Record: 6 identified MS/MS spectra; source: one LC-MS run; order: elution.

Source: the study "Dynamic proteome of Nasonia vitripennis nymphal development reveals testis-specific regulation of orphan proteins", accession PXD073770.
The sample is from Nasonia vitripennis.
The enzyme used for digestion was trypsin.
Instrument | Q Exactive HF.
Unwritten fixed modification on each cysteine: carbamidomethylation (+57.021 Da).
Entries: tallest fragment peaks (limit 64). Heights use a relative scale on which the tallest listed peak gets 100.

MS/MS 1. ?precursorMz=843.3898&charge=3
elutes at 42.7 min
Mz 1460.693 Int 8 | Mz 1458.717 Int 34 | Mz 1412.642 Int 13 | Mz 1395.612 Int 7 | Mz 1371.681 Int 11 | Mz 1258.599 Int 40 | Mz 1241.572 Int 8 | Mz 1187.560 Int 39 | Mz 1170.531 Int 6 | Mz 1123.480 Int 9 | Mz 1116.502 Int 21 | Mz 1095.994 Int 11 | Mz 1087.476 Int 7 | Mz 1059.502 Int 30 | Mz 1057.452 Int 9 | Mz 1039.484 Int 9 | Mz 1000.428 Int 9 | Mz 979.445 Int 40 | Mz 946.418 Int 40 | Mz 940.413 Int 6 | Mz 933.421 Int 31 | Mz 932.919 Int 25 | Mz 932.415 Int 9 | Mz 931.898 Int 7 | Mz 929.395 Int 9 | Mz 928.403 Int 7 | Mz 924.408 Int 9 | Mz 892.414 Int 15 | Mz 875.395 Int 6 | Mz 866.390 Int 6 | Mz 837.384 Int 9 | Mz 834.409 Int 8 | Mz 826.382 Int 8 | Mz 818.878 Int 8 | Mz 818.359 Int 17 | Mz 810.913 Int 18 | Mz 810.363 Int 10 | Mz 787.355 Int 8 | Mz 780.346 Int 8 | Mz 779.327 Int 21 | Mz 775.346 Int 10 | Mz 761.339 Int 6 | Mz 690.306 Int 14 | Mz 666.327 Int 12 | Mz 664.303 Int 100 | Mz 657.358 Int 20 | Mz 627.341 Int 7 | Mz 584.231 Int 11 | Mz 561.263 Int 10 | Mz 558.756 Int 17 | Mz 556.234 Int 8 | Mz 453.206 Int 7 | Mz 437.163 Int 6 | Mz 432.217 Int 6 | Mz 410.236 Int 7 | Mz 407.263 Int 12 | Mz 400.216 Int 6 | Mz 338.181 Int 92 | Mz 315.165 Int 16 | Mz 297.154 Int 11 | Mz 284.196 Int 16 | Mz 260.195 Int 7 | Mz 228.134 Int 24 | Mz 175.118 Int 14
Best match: VAIMNHNCVSNTAHSIDPNDYR (confidence 90%)
Modified residues: only the fixed ones | Theoretical neutral mass: 2527.1332 Da | Matched intensity: 57% | Backbone bonds with an ion: 15 of 21
Labelled peaks: 175.118 is y(1) | 338.181 is y(2) | 453.206 is y(3) | 664.303 is y(5) | 779.327 is y(6) | 892.414 is y(7) | 979.445 is y(8) | 1116.502 is y(9) | 558.756 is y(9)++ | 1187.560 is y(10) | 931.898 is y(16)++ | 1000.428 is y(17)++ | 1057.452 is y(18)++ | 284.196 is b(3) | 666.327 is b(6) | 940.413 is b(8) | 1039.484 is b(9) | 1412.642 is b(13) | 775.346 is b(14)++ | 818.878 is b(15)++ | 875.395 is b(16)++ | 932.919 is b(17)++ | 1095.994 is b(20)++ | 1170.531 is y(10)-NH3 | 1395.612 is b(13)-NH3 | 810.363 is b(15)-NH3++ | 866.390 is b(16)-H2O++ | 924.408 is b(17)-NH3++ | 1087.476 is b(20)-NH3++ | 837.384 is p-H2O+++ | 933.421 is b(17)++ isotope
Probable co-eluting peptide: VQSLAQIQQEEQER/2 at m/z 843.42, with 228.134 is b(2) | 315.165 is b(3) | 432.217 is y(3) | 561.263 is y(4) | 627.341 is b(6) | 690.306 is y(5) | 818.359 is y(6) | 946.418 is y(7) | 1059.502 is y(8) | 1258.599 is y(10) | 1371.681 is y(11) | 1458.717 is y(12)

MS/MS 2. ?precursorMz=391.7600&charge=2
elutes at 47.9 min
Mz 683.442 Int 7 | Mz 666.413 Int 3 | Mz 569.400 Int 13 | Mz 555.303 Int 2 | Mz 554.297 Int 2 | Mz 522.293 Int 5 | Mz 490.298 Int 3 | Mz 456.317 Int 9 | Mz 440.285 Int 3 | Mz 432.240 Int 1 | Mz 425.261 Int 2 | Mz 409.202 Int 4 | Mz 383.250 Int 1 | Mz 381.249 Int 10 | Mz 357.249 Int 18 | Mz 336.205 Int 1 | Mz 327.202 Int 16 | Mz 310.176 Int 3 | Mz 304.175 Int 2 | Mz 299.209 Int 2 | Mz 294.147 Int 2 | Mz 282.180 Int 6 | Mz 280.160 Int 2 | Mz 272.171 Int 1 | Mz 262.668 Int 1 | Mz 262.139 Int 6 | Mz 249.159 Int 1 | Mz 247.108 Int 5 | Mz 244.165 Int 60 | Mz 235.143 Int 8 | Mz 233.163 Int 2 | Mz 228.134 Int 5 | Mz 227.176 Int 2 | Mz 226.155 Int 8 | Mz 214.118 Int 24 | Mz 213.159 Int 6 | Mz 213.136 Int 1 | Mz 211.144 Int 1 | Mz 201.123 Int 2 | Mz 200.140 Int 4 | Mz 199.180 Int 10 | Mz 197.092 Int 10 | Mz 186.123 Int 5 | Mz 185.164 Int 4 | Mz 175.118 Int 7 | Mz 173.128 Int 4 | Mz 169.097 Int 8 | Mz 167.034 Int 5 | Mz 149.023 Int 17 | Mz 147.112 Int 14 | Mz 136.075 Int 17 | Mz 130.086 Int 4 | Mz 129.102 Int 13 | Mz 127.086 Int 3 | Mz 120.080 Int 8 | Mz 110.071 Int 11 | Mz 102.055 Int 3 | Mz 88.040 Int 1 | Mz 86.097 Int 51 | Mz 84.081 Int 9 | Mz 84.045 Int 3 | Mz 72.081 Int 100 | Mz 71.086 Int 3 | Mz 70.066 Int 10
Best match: VNLVLPK (confidence 99%)
Modified residues: none | Theoretical neutral mass: 781.5062 Da | Matched intensity: 70% | Backbone bonds with an ion: 6 of 6
Labelled peaks: 147.112 is y(1) | 244.165 is y(2) | 357.249 is y(3) | 456.317 is y(4) | 569.400 is y(5) | 683.442 is y(6) | 214.118 is b(2) | 327.202 is b(3) | 129.102 is y(1)-H2O | 130.086 is y(1)-NH3 | 226.155 is y(2)-H2O | 666.413 is y(6)-NH3 | 197.092 is b(2)-NH3 | 310.176 is b(3)-NH3 | 186.123 is a(2) | 299.209 is a(3) | 383.250 is p-NH3++ | 185.164 is int LV-CO | 200.140 is int NL-CO | 211.144 is int LP | 213.159 is int LV | 228.134 is int NL | 440.285 is int NLVL | 70.066 is Imm-P | 72.081 is Imm-V | 84.081 is Imm-K-NH3 | 86.097 is Imm-L/I

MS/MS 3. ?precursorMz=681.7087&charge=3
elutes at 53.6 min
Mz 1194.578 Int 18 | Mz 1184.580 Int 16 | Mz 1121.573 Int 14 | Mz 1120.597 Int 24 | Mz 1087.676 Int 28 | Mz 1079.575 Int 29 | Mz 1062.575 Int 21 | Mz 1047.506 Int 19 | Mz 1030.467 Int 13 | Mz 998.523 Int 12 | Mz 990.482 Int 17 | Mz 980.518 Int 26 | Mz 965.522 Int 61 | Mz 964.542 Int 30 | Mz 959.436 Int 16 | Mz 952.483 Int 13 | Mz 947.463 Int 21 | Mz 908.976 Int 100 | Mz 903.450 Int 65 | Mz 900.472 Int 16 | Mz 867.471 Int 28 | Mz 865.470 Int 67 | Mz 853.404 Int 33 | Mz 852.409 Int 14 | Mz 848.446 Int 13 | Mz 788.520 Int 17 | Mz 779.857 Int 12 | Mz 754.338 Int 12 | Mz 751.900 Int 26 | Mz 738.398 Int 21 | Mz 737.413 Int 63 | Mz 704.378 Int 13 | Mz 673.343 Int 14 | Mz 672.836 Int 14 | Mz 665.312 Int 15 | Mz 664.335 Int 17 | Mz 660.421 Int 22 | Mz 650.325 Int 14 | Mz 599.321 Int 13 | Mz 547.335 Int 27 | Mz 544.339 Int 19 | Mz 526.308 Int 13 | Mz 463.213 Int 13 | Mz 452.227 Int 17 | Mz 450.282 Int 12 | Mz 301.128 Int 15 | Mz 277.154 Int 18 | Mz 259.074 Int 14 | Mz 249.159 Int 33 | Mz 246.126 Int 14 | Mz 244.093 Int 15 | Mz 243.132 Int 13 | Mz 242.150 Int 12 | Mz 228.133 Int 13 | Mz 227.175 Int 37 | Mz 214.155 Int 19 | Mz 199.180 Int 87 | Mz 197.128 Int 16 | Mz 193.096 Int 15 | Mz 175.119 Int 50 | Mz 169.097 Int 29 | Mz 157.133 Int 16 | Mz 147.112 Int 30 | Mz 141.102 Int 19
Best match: ILGSGLHSSQVVQGMVFKR (confidence 99%)
Modified residues: none | Theoretical neutral mass: 2042.1095 Da | Matched intensity: 41% | Backbone bonds with an ion: 9 of 18
Labelled peaks: 175.119 is y(1) | 450.282 is y(3) | 737.413 is y(6) | 865.470 is y(7) | 964.542 is y(8) | 751.900 is y(13)++ | 908.976 is y(17)++ | 965.522 is y(18)++ | 227.175 is b(2) | 980.518 is b(10) | 1079.575 is b(11) | 848.446 is y(7)-NH3 | 900.472 is y(17)-NH3++ | 199.180 is a(2) | 228.133 is int QV

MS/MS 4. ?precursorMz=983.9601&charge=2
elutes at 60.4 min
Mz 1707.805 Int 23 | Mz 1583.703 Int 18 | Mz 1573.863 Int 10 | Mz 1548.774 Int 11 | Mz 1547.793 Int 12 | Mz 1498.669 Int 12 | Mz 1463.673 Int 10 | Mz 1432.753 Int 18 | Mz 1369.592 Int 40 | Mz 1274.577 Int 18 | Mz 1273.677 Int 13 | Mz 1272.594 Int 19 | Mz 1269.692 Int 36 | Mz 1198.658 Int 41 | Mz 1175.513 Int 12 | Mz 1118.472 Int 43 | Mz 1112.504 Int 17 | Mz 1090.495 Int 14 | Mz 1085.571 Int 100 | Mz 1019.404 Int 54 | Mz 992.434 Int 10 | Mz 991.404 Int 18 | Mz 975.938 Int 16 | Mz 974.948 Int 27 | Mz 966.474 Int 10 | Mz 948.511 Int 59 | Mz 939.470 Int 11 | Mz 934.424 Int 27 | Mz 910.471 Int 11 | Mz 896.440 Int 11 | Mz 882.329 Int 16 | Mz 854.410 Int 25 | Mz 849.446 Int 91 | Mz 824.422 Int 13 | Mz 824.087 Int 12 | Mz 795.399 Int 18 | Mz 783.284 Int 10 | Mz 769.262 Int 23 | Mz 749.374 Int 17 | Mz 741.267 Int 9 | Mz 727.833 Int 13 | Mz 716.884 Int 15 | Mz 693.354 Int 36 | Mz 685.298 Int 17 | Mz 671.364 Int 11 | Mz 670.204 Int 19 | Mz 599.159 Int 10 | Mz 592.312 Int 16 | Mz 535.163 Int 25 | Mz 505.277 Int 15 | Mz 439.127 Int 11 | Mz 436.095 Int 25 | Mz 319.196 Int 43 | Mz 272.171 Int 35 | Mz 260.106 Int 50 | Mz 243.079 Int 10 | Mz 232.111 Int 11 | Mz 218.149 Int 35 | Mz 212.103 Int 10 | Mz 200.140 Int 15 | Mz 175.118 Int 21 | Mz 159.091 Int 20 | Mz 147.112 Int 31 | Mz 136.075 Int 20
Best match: VCCDYALHVGVTSWTAK (confidence 99%)
Modified residues: only the fixed ones | Theoretical neutral mass: 1965.9077 Da | Matched intensity: 67% | Backbone bonds with an ion: 15 of 16
Labelled peaks: 147.112 is y(1) | 218.149 is y(2) | 319.196 is y(3) | 505.277 is y(4) | 592.312 is y(5) | 693.354 is y(6) | 849.446 is y(8) | 948.511 is y(9) | 1085.571 is y(10) | 1198.658 is y(11) | 1269.692 is y(12) | 1432.753 is y(13) | 716.884 is y(13)++ | 1547.793 is y(14) | 1707.805 is y(15) | 854.410 is y(15)++ | 934.424 is y(16)++ | 260.106 is b(2) | 535.163 is b(4) | 769.262 is b(6) | 1019.404 is b(8) | 1118.472 is b(9) | 200.140 is y(2)-H2O | 232.111 is a(2) | 741.267 is a(6) | 991.404 is a(8) | 974.948 is p-H2O++ | 436.095 is int CCD | 439.127 is int CDY | 599.159 is int CCDY | 136.075 is Imm-Y | 159.091 is Imm-W

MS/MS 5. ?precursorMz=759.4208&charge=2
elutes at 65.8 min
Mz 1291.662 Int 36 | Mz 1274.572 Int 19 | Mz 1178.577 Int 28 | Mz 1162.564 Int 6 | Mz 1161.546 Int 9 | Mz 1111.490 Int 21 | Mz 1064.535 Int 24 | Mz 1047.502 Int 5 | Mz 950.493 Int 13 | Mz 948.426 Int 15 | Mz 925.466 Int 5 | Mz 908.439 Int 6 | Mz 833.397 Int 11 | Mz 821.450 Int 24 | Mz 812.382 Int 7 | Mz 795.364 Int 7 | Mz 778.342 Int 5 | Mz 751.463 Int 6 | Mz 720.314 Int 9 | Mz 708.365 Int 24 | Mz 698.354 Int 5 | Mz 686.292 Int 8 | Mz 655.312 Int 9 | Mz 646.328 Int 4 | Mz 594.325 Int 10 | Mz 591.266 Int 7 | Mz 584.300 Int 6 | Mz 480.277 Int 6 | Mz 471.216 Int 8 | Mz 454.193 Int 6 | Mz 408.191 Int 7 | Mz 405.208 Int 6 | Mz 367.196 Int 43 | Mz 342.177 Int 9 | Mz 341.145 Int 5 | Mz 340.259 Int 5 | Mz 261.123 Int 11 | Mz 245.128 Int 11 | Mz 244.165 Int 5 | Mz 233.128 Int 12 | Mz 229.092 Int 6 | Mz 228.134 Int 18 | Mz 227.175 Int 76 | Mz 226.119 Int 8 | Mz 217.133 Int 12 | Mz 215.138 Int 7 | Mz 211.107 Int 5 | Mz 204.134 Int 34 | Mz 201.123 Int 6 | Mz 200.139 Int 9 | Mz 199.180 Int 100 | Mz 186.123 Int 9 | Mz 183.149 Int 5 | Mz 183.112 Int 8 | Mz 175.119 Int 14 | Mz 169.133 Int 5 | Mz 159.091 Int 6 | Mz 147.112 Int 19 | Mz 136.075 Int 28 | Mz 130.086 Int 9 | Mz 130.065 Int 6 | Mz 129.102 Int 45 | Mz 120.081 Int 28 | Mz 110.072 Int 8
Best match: IILNNELNNIYGK (confidence 99%)
Modified residues: none | Theoretical neutral mass: 1516.8249 Da | Matched intensity: 64% | Backbone bonds with an ion: 11 of 12
Labelled peaks: 147.112 is y(1) | 204.134 is y(2) | 367.196 is y(3) | 480.277 is y(4) | 594.325 is y(5) | 708.365 is y(6) | 821.450 is y(7) | 950.493 is y(8) | 1064.535 is y(9) | 1178.577 is y(10) | 1291.662 is y(11) | 646.328 is y(11)++ | 227.175 is b(2) | 340.259 is b(3) | 129.102 is y(1)-H2O | 130.086 is y(1)-NH3 | 186.123 is y(2)-H2O | 1047.502 is y(9)-NH3 | 1161.546 is y(10)-NH3 | 199.180 is a(2) | 200.139 is int LN-CO | 228.134 is int LN | 229.092 is int NN | 342.177 is int LNN | 471.216 is int LNNE | 136.075 is Imm-Y
Probable co-eluting peptide: FPYYDIEADTER/2 at m/z 759.84, with 175.119 is y(1) | 245.128 is b(2) | 405.208 is y(3) | 408.191 is b(3) | 720.314 is y(6) | 833.397 is y(7) | 948.426 is y(8) | 1111.490 is y(9)

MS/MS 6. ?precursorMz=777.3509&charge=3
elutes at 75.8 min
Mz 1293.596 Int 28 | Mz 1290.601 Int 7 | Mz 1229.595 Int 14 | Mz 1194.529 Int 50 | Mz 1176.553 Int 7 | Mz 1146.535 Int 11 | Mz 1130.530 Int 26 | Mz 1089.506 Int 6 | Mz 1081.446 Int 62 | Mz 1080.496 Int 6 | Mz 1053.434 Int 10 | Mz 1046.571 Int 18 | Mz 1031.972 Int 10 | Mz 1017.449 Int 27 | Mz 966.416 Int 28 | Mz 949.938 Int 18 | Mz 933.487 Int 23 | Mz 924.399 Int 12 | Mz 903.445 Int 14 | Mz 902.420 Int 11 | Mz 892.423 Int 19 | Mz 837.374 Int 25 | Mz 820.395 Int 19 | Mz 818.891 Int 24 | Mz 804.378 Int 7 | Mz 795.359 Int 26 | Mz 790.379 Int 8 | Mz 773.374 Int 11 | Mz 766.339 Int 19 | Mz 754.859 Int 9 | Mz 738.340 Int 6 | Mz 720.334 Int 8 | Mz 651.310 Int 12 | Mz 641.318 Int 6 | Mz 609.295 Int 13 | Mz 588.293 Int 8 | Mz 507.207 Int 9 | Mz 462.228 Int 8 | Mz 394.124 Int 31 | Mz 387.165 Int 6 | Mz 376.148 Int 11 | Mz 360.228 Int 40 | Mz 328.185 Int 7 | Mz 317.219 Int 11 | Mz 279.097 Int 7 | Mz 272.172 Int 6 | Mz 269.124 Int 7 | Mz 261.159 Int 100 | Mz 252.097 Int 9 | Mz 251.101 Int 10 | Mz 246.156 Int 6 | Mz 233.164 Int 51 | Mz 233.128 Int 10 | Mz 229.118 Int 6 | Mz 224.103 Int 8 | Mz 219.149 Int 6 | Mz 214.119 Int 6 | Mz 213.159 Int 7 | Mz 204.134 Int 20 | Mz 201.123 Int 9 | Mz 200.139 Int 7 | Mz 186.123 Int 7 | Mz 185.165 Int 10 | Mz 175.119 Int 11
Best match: NGPYDFGAAFDGDGDRNMIIGK (confidence 90%) / AFVHWYVGEGMEEGEFSEAR (confidence 5%)
More than one peptide fits the precursor and some of the fragments.
Modified residues: none | Theoretical neutral mass: 2329.0433 Da | Matched intensity: 15% | Backbone bonds with an ion: 11 of 21
Labelled peaks, taking the likeliest candidate: 204.134 is y(2) | 317.219 is y(3) | 588.293 is y(11)++ | 1290.601 is y(12) | 754.859 is y(14)++ | 790.379 is y(15)++ | 818.891 is y(16)++ | 892.423 is y(17)++ | 949.938 is y(18)++ | 720.334 is y(20)+++ | 269.124 is b(3) | 186.123 is y(2)-H2O | 252.097 is b(3)-NH3
Probable co-eluting peptide: LFVLDEADEM[Oxidation]LSR/2 at m/z 777.38, with 175.119 is y(1) | 261.159 is b(2) | 360.228 is b(3) | 651.310 is y(5) | 766.339 is y(6) | 837.374 is y(7) | 903.445 is b(8) | 966.416 is y(8) | 1081.446 is y(9) | 1194.529 is y(10) | 1293.596 is y(11)